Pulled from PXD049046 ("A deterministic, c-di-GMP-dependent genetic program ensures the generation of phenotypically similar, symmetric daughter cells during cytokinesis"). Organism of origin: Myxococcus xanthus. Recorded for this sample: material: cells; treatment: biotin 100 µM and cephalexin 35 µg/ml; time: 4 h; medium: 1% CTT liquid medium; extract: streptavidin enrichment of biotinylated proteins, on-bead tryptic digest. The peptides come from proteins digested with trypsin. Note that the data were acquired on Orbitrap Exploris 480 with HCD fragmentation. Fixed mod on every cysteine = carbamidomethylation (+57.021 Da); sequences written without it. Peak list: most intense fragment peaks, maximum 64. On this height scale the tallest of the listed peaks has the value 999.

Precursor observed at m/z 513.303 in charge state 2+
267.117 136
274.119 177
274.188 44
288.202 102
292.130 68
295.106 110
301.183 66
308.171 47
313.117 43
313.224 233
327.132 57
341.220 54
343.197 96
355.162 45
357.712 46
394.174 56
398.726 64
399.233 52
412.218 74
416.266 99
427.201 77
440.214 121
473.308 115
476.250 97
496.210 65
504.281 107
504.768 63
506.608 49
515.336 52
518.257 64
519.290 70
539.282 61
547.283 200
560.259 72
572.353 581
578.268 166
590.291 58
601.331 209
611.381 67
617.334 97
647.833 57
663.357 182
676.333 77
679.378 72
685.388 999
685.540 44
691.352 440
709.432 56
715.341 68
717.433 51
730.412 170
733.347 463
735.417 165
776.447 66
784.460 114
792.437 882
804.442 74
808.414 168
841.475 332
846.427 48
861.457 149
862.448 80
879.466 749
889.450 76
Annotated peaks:
- 313.22: a4
- 341.22: b4
- 343.20: y7^2
- 473.31: y5
- 685.39: y7
- 784.46: y8
- 841.48: y9
Potential peptides:
#1 ALGVPDGGIVK (prob. 90%)
Modifications: none | Chemical formula: C46H80N12O14 | Theoretical neutral mass: 1024.5917 Da | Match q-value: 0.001 | Observed mass: 1024.591 Da | Order not shown by the fragments: A1-L2, P5-D6, G7-K11
Further peaks fit a co-eluting peptide: FSGYGVQLR, 2+, precursor 513.77. Ions: y2 288.20, b3 292.13, y5 572.35, y6 735.42, y7 792.44, y8 879.47